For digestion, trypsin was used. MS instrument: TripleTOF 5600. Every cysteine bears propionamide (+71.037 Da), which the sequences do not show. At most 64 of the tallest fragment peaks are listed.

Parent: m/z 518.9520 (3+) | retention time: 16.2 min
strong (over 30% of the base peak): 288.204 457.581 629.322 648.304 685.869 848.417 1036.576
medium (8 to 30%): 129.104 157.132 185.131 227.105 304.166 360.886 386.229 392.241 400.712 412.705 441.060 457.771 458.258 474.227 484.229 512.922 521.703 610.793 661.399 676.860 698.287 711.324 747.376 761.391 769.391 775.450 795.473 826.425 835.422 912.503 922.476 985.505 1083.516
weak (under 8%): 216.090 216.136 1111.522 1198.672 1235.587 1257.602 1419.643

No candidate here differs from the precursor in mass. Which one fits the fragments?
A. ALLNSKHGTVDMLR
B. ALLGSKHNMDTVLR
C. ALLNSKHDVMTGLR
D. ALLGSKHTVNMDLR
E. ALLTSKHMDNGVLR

Candidate D: ALLGSKHTVNMDLR. Matched b and y ions per candidate: 4 for A, 6 for B, 4 for C, 8 for D and 4 for E.

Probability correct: 99%
Peak labels: y2 = 288.204, y5 = 648.304, y6 = 747.376, y7 = 848.417, y8 = 985.505, y11 2+ = 629.322, y12 2+ = 685.869, y12 3+ = 457.581, b2 = 185.131, y12-H2O 2+ = 676.860, a2 = 157.132, internal SK = 216.136